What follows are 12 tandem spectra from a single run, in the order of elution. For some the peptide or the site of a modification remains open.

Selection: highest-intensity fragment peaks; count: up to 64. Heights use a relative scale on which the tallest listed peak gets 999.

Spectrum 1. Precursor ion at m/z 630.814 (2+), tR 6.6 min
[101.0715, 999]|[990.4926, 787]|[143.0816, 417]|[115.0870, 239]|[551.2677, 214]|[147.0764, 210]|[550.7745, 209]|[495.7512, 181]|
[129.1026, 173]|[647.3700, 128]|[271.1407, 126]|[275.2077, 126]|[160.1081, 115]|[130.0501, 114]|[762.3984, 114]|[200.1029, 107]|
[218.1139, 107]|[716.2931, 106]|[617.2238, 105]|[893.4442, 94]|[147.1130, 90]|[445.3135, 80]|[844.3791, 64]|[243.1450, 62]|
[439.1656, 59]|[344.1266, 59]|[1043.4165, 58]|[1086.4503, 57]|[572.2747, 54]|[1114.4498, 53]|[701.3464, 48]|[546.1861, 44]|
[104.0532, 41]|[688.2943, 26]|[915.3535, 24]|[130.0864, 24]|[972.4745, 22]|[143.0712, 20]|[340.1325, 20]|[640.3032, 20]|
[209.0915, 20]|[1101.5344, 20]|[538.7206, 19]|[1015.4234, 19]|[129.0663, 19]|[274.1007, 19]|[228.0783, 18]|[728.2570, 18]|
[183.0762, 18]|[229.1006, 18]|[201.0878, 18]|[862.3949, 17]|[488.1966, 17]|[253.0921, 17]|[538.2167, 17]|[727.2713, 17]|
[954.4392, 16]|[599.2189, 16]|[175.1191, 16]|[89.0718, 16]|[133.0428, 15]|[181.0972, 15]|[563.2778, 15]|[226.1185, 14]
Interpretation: AAQPMDSDAVKK
Confidence in the match: near certain
From protein: Protein-export membrane protein SecF (secF, Q1D3B7) | Taxon: Myxococcus xanthus | Measured neutral mass: 1259.613 Da
Peak identities:
147.1130 y1
275.2077 y2
445.3135 y4
647.3700 y6
762.3984 y7
893.4442 y8
990.4926 y9
495.7512 y9++
143.0816 b2
271.1407 b3
129.1026 y1-H2O
130.0864 y1-NH3
972.4745 y9-H2O
1101.5344 y10-NH3
550.7745 y10-H2O++
551.2677 y10-NH3++
115.0870 a2
243.1450 a3
200.1029 internal AQ
226.1185 internal QP
229.1006 internal PM
344.1266 internal PMD
546.1861 internal PMDSD
617.2238 internal PMDSDA
101.0715 Q immonium
104.0532 M immonium

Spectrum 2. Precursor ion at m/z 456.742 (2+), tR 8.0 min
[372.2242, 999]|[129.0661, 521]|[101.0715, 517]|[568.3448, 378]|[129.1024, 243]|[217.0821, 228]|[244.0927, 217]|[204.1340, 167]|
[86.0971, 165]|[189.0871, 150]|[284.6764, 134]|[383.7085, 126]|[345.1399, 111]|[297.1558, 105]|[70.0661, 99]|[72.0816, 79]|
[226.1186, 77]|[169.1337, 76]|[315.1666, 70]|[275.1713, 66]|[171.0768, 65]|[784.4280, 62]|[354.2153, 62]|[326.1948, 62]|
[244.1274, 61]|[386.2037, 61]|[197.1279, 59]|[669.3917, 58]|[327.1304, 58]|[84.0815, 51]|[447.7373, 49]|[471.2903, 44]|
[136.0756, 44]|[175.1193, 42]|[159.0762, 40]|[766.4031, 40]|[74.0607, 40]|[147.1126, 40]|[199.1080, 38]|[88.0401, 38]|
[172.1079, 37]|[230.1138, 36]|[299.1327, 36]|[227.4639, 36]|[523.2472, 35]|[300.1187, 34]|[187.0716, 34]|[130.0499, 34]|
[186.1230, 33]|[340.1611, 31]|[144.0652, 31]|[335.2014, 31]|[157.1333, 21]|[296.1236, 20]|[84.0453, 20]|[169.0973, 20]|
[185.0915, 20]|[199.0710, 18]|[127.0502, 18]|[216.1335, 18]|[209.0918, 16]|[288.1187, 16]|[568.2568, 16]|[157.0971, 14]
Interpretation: GADTPVPAGK
Confidence in the match: near certain
From protein: Oligopeptide transporter, OPT family (MXAN_3356, Q1D720) | Taxon: Myxococcus xanthus | Measured neutral mass: 911.469 Da
Peak identities:
147.1126 y1
204.1340 y2
275.1713 y3
372.2242 y4
471.2903 y5
568.3448 y6
284.6764 y6++
669.3917 y7
335.2014 y7++
129.0661 b2
244.0927 b3
345.1399 b4
129.1024 y1-H2O
186.1230 y2-H2O
354.2153 y4-H2O
326.1948 y7-H2O++
766.4031 y8-H2O
383.7085 y8-H2O++
327.1304 b4-H2O
523.2472 b6-H2O
101.0715 a2
447.7373 parent-H2O++
159.0762 internal AD-CO
169.0973 internal PA
169.1337 internal PV-CO
187.0716 internal AD
189.0871 internal DT-CO
197.1279 internal PV
199.0710 internal DT-H2O
199.1080 internal TP
217.0821 internal DT
226.1186 internal PAG
288.1187 internal ADT
70.0661 P immonium
72.0816 V immonium
74.0607 T immonium
84.0815 K-NH3 immonium
88.0401 D immonium

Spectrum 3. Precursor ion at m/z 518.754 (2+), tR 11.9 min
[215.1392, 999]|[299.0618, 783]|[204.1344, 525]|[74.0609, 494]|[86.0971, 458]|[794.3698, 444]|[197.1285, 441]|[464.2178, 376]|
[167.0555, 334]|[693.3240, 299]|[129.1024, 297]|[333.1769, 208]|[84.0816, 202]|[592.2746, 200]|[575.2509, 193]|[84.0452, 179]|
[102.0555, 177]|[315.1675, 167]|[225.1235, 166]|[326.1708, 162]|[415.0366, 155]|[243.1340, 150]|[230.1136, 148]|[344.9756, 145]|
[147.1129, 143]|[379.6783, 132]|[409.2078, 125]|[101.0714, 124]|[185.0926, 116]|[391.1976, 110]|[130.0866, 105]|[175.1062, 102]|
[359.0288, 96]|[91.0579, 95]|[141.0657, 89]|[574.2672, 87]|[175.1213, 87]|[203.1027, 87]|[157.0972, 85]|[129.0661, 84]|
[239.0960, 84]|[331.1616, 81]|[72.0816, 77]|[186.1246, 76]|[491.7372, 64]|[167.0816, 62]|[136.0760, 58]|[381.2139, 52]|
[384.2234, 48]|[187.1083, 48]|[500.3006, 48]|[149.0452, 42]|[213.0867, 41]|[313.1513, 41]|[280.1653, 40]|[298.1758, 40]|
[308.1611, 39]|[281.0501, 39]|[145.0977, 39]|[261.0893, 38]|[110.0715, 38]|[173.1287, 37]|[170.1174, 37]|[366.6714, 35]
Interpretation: ELTTQMEGK
Confidence in the match: near certain
From protein: Lipoprotein signal peptidase (lspA, Q1DFD0) | Taxon: Myxococcus xanthus | Measured neutral mass: 1035.493 Da
Peak identities:
147.1129 y1
204.1344 y2
333.1769 y3
464.2178 y4
592.2746 y5
693.3240 y6
794.3698 y7
243.1340 b2
129.1024 y1-H2O
130.0866 y1-NH3
186.1246 y2-H2O
187.1083 y2-NH3
315.1675 y3-H2O
574.2672 y5-H2O
575.2509 y5-NH3
225.1235 b2-H2O
326.1708 b3-H2O
102.0555 a1
215.1392 a2
175.1062 internal TT-CO
185.0926 internal TT-H2O
203.1027 internal TT
230.1136 internal TQ
261.0893 internal ME
313.1513 internal TTQ-H2O
331.1616 internal TTQ
74.0609 T immonium
84.0452 E-H2O immonium
84.0816 K-NH3 immonium
86.0971 L/I immonium
101.0714 Q immonium

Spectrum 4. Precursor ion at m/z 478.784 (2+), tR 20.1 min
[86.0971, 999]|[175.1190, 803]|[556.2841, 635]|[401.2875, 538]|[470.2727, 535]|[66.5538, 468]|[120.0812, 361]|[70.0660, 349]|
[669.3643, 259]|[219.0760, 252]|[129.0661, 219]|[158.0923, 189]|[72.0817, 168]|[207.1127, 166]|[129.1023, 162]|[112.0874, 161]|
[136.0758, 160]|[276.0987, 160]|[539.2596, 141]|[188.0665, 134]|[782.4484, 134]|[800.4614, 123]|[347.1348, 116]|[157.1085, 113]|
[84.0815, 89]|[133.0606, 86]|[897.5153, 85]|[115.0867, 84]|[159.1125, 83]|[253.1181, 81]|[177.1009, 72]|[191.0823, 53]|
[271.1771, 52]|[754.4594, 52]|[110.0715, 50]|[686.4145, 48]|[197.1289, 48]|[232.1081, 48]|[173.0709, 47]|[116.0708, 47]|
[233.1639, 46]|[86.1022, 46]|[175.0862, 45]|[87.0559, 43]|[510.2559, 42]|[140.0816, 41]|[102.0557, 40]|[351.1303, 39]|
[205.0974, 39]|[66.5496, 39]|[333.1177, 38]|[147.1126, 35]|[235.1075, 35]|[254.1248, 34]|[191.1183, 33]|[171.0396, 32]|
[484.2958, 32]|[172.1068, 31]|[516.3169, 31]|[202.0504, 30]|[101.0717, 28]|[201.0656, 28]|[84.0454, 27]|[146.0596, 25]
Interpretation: RNAVDLLR
Confidence in the match: near certain
From protein: TonB-dependent receptor (MXAN_7331, Q1CVX9) | Taxon: Myxococcus xanthus | Measured neutral mass: 955.553 Da
Peak identities:
175.1190 y1
401.2875 y3
516.3169 y4
686.4145 y6
800.4614 y7
556.2841 b5
669.3643 b6
782.4484 b7
157.1085 y1-H2O
158.0923 y1-NH3
271.1771 y2-NH3
254.1248 b2-NH3
539.2596 b5-NH3
754.4594 a7
470.2727 parent-NH3++
72.0817 V immonium
86.0971 L/I immonium
87.0559 N immonium
112.0874 R-NH3 immonium

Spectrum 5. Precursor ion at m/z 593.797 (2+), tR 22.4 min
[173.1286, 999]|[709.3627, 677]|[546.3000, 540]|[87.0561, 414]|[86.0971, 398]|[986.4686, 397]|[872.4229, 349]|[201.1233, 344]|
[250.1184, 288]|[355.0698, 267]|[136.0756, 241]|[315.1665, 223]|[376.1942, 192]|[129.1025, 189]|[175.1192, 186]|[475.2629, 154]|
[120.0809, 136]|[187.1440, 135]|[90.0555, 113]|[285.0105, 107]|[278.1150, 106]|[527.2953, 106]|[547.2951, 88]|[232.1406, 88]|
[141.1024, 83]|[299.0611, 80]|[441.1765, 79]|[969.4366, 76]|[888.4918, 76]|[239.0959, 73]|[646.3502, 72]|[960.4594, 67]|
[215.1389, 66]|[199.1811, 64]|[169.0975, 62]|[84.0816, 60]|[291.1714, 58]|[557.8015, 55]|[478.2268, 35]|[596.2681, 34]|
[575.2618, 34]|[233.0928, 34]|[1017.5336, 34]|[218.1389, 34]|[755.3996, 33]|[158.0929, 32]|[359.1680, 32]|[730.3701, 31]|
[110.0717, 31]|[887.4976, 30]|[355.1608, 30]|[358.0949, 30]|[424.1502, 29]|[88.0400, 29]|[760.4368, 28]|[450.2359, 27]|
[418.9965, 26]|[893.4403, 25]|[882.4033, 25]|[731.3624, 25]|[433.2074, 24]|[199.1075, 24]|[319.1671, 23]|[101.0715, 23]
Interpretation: SLNYYAVSNR
Confidence in the match: near certain
From protein: Uncharacterized protein (MXAN_1147, Q1DD66) | Taxon: Myxococcus xanthus | Measured neutral mass: 1185.579 Da
Peak identities:
175.1192 y1
376.1942 y3
475.2629 y4
546.3000 y5
709.3627 y6
872.4229 y7
986.4686 y8
201.1233 b2
315.1665 b3
478.2268 b4
158.0929 y1-NH3
359.1680 y3-NH3
969.4366 y8-NH3
173.1286 a2
450.2359 a4
250.1184 internal NY-CO
278.1150 internal NY
441.1765 internal NYY
86.0971 L/I immonium
87.0561 N immonium
136.0756 Y immonium

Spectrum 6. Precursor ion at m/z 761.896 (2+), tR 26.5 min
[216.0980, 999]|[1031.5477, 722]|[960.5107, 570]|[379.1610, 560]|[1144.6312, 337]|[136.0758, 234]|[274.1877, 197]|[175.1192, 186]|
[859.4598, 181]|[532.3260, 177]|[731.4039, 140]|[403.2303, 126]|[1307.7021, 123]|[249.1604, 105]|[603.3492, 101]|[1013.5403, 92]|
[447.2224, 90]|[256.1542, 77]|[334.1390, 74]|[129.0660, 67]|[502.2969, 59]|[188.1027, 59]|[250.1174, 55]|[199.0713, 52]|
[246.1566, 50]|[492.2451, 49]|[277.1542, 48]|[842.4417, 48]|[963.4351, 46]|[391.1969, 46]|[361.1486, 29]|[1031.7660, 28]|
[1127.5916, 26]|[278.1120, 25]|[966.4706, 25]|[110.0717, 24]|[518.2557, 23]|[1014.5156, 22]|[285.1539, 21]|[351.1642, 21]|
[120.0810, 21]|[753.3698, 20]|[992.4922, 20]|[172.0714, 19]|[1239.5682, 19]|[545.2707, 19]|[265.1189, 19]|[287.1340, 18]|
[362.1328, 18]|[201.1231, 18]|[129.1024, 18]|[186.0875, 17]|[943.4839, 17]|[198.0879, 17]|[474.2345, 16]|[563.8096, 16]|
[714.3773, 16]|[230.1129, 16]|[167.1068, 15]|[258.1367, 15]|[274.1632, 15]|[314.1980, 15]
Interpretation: TNYLATQQTVEVR
Confidence in the match: near certain
From protein: Lipoprotein (MXAN_2160, Q1DAE0) | Taxon: Myxococcus xanthus | Measured neutral mass: 1521.777 Da
Peak identities:
175.1192 y1
274.1877 y2
403.2303 y3
502.2969 y4
603.3492 y5
731.4039 y6
859.4598 y7
960.5107 y8
1031.5477 y9
1144.6312 y10
1307.7021 y11
216.0980 b2
379.1610 b3
492.2451 b4
714.3773 y6-NH3
842.4417 y7-NH3
943.4839 y8-NH3
1013.5403 y9-H2O
1014.5156 y9-NH3
563.8096 y10-H2O++
198.0879 b2-H2O
199.0713 b2-NH3
361.1486 b3-H2O
362.1328 b3-NH3
474.2345 b4-H2O
545.2707 b5-H2O
188.1027 a2
351.1642 a3
201.1231 internal TV
230.1129 internal TQ
249.1604 internal YL-CO
250.1174 internal NY-CO
277.1542 internal YL
278.1120 internal NY
391.1969 internal NYL
136.0758 Y immonium

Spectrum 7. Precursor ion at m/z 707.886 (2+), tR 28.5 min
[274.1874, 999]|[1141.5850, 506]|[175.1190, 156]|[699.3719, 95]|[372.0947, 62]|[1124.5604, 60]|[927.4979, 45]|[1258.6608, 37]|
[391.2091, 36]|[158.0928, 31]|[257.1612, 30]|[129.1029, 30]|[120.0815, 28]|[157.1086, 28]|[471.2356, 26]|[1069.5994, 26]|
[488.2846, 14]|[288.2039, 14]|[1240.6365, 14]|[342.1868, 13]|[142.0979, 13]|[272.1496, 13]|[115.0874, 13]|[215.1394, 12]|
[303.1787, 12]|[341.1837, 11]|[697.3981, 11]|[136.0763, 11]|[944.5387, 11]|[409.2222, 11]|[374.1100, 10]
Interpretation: RGQELLTEVDVR
Confidence in the match: near certain
From protein: Lipoprotein (MXAN_5848, Q1D038) | Taxon: Myxococcus xanthus | Measured neutral mass: 1413.757 Da
Peak identities:
175.1190 y1
274.1874 y2
488.2846 y4
944.5387 y8
1258.6608 y11
342.1868 b3
471.2356 b4
697.3981 b6
927.4979 b8
1141.5850 b10
1240.6365 b11
157.1086 y1-H2O
158.0928 y1-NH3
257.1612 y2-NH3
391.2091 b7-NH3++
1124.5604 b10-NH3
699.3719 parent-NH3++
215.1394 internal LT

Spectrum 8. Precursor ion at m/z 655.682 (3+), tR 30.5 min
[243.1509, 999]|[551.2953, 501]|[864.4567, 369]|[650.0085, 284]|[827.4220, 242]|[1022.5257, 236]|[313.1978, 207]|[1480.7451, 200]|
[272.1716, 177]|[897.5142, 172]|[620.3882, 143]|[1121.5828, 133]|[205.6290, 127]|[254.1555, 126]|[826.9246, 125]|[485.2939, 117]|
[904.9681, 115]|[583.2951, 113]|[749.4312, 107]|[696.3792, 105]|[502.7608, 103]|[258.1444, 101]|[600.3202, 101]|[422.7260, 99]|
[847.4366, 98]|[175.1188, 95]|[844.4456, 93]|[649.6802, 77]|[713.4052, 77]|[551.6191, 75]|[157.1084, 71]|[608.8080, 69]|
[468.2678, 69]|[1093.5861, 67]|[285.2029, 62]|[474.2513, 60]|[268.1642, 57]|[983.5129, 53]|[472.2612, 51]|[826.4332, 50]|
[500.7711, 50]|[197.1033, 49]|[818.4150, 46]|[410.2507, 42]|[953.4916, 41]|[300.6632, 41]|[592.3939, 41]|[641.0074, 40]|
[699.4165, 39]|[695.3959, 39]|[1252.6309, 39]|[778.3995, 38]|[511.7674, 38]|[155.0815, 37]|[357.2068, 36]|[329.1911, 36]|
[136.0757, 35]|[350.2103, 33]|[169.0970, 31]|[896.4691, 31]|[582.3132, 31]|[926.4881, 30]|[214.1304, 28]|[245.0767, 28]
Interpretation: RGVPPIEDTGVMLDGRPR
Confidence in the match: near certain
From protein: Membrane protein (MXAN_4134, Q1D4W4) | Taxon: Myxococcus xanthus | Measured neutral mass: 1964.024 Da
Peak identities:
175.1188 y1
272.1716 y2
485.2939 y4
243.1509 y4++
600.3202 y5
300.6632 y5++
713.4052 y6
357.2068 y6++
844.4456 y7
422.7260 y7++
472.2612 y8++
500.7711 y9++
551.2953 y10++
608.8080 y11++
778.3995 y14++
826.9246 y15++
551.6191 y15+++
904.9681 y17++
214.1304 b2
313.1978 b3
410.2507 b4
205.6290 b4++
254.1555 b5++
620.3882 b6
749.4312 b7
864.4567 b8
1022.5257 b10
511.7674 b10++
1252.6309 b12
1480.7451 b14
847.4366 b16++
157.1084 y1-H2O
468.2678 y4-NH3
582.3132 y5-H2O
583.2951 y5-NH3
695.3959 y6-H2O
696.3792 y6-NH3
826.4332 y7-H2O
827.4220 y7-NH3
926.4881 y8-NH3
983.5129 y9-NH3
818.4150 y15-NH3++
197.1033 b2-NH3
474.2513 b9-H2O++
502.7608 b10-H2O++
285.2029 a3
592.3939 a6
649.6802 parent-H2O+++
650.0085 parent-NH3+++
245.0767 internal ED
258.1444 internal TGV

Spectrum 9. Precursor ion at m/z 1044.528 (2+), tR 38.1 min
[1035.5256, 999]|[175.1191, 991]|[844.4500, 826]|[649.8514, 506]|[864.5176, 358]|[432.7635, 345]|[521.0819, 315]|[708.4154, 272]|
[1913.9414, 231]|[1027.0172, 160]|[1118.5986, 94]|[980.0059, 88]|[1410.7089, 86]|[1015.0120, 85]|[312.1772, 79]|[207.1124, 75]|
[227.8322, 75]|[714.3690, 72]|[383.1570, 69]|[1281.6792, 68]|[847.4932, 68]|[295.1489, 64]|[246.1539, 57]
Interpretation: EVGDLFEYGVDRPVTVHR
Confidence in the match: very likely
From protein: DUF4139 domain-containing protein (MXAN_0657, Q1DEJ8) | Taxon: Myxococcus xanthus | Measured neutral mass: 2087.041 Da
Peak identities:
175.1191 y1
312.1772 y2
708.4154 y6
864.5176 y7
649.8514 y11++
714.3690 y12++
844.4500 y14++
980.0059 y17++
1913.9414 b17
295.1489 y2-NH3
847.4932 y7-NH3
1118.5986 y10-NH3
1281.6792 y11-NH3
1410.7089 y12-NH3
383.1570 b4-H2O
1035.5256 parent-H2O++

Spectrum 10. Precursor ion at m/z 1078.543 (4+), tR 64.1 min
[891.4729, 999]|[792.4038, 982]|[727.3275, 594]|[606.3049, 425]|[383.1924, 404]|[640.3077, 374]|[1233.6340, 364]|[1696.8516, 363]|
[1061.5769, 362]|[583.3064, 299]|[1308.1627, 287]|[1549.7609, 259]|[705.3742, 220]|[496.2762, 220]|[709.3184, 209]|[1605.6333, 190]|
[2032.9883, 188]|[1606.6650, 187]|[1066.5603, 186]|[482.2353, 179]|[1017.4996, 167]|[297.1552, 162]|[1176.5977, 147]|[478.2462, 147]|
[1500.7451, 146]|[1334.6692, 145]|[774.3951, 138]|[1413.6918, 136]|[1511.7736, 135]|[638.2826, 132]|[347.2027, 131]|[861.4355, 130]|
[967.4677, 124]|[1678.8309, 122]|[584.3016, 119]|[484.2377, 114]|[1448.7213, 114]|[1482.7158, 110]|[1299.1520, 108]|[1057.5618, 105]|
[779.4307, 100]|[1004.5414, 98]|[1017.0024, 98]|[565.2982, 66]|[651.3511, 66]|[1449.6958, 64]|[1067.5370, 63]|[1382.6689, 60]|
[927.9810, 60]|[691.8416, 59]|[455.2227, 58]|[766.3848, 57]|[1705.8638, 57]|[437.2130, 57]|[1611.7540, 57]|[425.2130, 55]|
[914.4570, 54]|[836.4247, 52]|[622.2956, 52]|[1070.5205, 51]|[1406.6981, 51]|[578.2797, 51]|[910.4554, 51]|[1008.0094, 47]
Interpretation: GQPQAGTPVSFTLESPVPGVELSPTEGVTNTGDGIVSVQMTAR
Confidence in the match: very likely
Measured neutral mass: 4310.143 Da
Peak identities:
347.2027 y3
478.2462 y4
606.3049 y5
705.3742 y6
792.4038 y7
891.4729 y8
1004.5414 y9
1061.5769 y10
1176.5977 y11
1233.6340 y12
1334.6692 y13
1448.7213 y14
1549.7609 y15
1705.8638 y17
2032.9883 y20
1017.0024 y20++
1308.1627 y26++
482.2353 b5
640.3077 b7
836.4247 b9
1070.5205 b11
1413.6918 b14
1500.7451 b15
1696.8516 b17
774.3951 y7-H2O
766.3848 y15-H2O++
1008.0094 y20-H2O++
1299.1520 y26-H2O++
622.2956 b7-H2O
1482.7158 b15-H2O
1678.8309 b17-H2O
297.1552 internal PQA
383.1924 internal PGVE
425.2130 internal QPQA
455.2227 internal PQAGT
484.2377 internal PTEGV
496.2762 internal PGVEL
583.3064 internal PGVELS
1017.4996 y20++ M+1

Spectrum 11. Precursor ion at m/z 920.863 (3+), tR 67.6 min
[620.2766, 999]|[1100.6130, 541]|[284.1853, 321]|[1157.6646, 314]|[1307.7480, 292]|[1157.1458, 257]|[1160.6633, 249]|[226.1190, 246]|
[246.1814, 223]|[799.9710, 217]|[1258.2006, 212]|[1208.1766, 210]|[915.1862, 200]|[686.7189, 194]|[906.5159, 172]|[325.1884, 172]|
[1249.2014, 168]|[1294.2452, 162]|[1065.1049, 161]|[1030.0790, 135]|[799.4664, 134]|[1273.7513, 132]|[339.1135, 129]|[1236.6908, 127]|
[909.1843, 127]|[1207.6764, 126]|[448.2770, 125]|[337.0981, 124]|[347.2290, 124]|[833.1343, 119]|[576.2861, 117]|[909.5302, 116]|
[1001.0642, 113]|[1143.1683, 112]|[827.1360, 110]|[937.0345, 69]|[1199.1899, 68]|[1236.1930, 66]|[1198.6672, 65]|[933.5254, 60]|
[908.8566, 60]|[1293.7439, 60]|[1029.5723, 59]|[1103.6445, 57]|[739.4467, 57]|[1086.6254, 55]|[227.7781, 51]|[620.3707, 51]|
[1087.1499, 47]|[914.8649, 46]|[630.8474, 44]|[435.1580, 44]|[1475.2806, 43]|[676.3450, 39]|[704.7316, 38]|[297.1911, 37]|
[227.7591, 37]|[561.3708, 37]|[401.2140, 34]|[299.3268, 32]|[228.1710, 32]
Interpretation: GFGTTLGNSLRRVLLSSLQGAAITTVK
Confidence in the match: very likely
From protein: DNA-directed RNA polymerase subunit alpha (rpoA, Q1D748) | Taxon: Myxococcus xanthus | Measured neutral mass: 2759.567 Da
Peak identities:
246.1814 y2
347.2290 y3
448.2770 y4
630.8474 b12++
937.0345 b18++
1001.0642 b19++
1029.5723 b20++
1065.1049 b21++
1100.6130 b22++
1157.1458 b23++
1207.6764 b24++
1258.2006 b25++
1307.7480 b26++
228.1710 y2-H2O
1157.6646 y12-H2O
1198.6672 b24-H2O++
1249.2014 b25-H2O++
914.8649 parent-H2O+++
915.1862 parent-NH3+++
1030.0790 b20++ M+1
1208.1766 b24++ M+1

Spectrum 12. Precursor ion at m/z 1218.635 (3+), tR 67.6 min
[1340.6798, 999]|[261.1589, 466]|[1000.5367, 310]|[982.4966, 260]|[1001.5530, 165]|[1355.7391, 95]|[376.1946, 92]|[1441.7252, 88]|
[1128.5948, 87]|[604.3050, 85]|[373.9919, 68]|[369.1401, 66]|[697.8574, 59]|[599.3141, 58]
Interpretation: FLIPGTFTVHLEPPAFVSASTTPDQPVTVEVGSGR
Confidence in the match: toss-up
Measured neutral mass: 3652.883 Da
Peak identities:
376.1946 y4
604.3050 y6
1000.5367 y10
1128.5948 y11
1340.6798 y13
1441.7252 y14
261.1589 b2
1355.7391 b12
599.3141 internal PPAFVS

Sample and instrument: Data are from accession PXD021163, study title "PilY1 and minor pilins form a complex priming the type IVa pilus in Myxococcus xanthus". The sample is from Myxococcus xanthus DK 1622. Conditions of this sample: strain: DK1622 derivative. Digest: trypsin. Source instrument: Q Exactive.